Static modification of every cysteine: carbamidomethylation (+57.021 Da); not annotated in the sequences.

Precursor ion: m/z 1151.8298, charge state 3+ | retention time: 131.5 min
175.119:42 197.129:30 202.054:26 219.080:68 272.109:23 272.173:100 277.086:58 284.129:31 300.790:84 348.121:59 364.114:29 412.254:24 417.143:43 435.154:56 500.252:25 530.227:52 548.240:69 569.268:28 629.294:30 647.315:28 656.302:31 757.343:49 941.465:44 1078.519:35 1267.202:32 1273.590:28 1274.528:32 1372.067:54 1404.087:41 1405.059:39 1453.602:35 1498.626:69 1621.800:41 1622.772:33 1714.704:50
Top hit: AM[+15.9949]ESLVNM[+15.9949]CSGDLSLVTDCMEHALTSCHPR
Est. probability: 0.90
PTMs: oxidation on M2 and oxidation on M8 | Chemical formula: C137H225N41O51S6 | Precursor error: +2.3 ppm | Explained intensity: 67% | Backbone bonds with an ion: 14 of 29 | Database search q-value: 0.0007 | Protein match: Retinol dehydrogenase 7 (Rdh7, P55006) | Observed mass: 3452.468 Da | Order taken from the database: A1-M2, N7-V16, T17-D18, C19-E21, A23-L24, C27-H28
Annotation: 272.173 is y2, 548.240 is b5, 1498.626 is y12, 219.080 is b2, 348.121 is b3, 277.086 is internal-M[+15.9949]E, 435.154 is b4, 530.227 is b5-H2O, 1714.704 is y14, 757.343 is y6, 941.465 is y8, 417.143 is b4-H2O, 175.119 is y1, 1404.087 is y24²⁺, 1078.519 is y9, 1453.602 is y25²⁺, 656.302 is y5, 629.294 is b6-H2O, 364.114 is internal-M[+15.9949]ES, 569.268 is y4, 647.315 is b6

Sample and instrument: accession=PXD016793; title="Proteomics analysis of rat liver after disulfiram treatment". The biological source of the sample is Rattus norvegicus. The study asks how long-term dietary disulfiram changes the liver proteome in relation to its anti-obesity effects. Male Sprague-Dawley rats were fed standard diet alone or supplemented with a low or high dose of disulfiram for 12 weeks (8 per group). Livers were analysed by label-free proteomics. Recorded for this sample: strain: Sprague-Dawley; material: liver; treatment: none (standard diet alone); dose: 0 mg/kg body weight; medium: standard diet; time: 12 weeks. Cleavage enzyme: trypsin. Mass spectrometer Q Exactive, fragmentation HCD.